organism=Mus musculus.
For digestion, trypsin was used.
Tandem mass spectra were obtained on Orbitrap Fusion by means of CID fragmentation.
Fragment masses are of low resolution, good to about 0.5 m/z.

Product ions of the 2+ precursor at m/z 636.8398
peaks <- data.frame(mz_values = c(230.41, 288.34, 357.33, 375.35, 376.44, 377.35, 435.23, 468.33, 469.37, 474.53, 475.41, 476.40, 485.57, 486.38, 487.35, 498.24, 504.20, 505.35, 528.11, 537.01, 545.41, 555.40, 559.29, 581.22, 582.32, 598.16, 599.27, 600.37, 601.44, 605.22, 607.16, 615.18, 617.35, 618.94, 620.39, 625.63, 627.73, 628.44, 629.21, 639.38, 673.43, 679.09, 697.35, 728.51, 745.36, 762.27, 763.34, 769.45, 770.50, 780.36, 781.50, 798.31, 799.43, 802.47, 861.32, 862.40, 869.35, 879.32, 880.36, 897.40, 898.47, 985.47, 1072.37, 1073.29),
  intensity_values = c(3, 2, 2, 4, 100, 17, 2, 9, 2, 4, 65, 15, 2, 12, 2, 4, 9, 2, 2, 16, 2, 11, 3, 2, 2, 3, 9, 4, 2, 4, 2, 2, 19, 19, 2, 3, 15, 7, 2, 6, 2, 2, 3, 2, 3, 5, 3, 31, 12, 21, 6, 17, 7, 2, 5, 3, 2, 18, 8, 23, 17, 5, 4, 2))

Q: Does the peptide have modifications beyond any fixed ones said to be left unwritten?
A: Reportable modification: yes; a TMT 6/10/11-plex tag on K9.

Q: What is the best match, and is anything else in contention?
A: SLSSEMYVK(+229.16)
Confidence in the match: high

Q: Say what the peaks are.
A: 376.44 = y1 +K(+229.16), 475.41 = y2 +V, 769.45 = y4 +MY, 898.47 = y5 +E, 985.47 = y6 +S, 537.01 = y7^2 +S, 504.20 = b5, 798.31 = b7 +MY, 897.40 = b8 +V, 620.39 = y3-18, 617.35 = b6-18, 780.36 = b7-18, 879.32 = b8-18, 627.73 = p-18^2, 377.35 = y1 iso1, 476.40 = y2 iso1, 505.35 = b5 iso1, 770.50 = y4 iso1, 781.50 = b7-18 iso1, 799.43 = b7 iso1, 880.36 = b8-18 iso1

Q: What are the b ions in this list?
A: b5, b7 and b8.